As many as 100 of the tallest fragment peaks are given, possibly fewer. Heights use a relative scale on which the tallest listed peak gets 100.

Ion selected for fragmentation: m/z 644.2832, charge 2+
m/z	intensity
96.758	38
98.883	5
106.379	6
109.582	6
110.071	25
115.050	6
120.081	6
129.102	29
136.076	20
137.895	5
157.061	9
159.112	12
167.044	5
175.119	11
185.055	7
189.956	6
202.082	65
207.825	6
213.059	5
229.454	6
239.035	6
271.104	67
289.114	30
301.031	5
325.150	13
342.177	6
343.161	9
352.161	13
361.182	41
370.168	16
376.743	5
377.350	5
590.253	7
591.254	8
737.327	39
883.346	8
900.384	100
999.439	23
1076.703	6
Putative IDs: {"SNSVYFNDGER": "99%"}
PTMs: none
Formula: C54H78N16O21
Calculated monoisotopic mass: 1286.5527 Da
Source protein: Anoctamin (TRIADDRAFT_54261, B3RRJ5)
Precursor neutral mass: 1286.552 Da
Annotated peaks: 175.119 is y1, 361.182 is y3, 590.253 is y5, 737.327 is y6, 900.384 is y7, 999.439 is y8, 202.082 is b2, 289.114 is b3, 883.346 is y7-NH3, 185.055 is b2-NH3, 271.104 is b3-H2O, 370.168 is b4-H2O, 120.081 is Imm-F, 136.076 is Imm-Y

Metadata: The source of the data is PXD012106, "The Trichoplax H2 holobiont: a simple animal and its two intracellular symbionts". The sample originates from Trichoplax sp. H2. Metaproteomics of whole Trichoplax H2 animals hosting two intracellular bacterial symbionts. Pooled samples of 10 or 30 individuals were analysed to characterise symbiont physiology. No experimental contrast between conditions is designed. Sample details: material: whole animals. Digestion of the proteins employed trypsin. The measurements used Q Exactive as the mass spectrometer and HCD for fragmentation.